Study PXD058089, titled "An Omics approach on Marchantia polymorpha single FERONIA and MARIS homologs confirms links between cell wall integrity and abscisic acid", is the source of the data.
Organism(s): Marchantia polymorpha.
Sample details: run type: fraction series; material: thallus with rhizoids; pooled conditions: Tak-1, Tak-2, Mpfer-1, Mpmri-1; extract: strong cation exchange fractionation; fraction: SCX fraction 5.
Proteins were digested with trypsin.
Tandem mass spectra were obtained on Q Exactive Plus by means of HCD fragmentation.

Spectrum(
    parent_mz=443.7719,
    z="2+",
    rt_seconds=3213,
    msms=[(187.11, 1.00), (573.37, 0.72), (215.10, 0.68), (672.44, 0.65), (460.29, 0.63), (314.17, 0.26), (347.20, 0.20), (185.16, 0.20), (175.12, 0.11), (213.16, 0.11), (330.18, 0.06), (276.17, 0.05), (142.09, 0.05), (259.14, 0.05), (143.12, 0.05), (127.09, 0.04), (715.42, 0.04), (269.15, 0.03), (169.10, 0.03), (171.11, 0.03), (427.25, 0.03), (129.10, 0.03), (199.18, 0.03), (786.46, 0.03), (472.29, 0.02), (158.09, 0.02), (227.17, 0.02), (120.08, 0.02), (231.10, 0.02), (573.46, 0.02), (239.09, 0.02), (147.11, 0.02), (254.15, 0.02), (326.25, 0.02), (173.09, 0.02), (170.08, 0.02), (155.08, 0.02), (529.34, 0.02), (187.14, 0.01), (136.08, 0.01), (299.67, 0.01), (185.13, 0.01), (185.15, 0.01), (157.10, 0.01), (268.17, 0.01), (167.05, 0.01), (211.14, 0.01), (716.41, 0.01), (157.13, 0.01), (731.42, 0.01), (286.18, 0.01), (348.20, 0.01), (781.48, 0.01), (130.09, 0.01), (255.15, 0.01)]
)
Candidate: DVVIIATR (confidence 99%)
Elemental formula: C39H71N11O12 | Explained intensity: 88% | Bonds covered: 6 of 7 | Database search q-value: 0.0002 | Order not fixed by the main ion series: D1-V2
Fragment assignments:
* 175.12 = y1
* 276.17 = y2
* 347.20 = y3
* 460.29 = y4
* 573.37 = y5
* 672.44 = y6
* 215.10 = b2
* 314.17 = b3
* 427.25 = b4
* 158.09 = y1-NH3
* 259.14 = y2-NH3
* 330.18 = y3-NH3
* 187.11 = a2
* 286.18 = a3
* 155.08 = int(AT-H2O)
* 157.13 = int(IA-CO)
* 173.09 = int(AT)
* 185.13 = int(IA)
* 185.16 = int(VI-CO)
* 199.18 = int(II-CO)
* 213.16 = int(VI)
* 227.17 = int(II)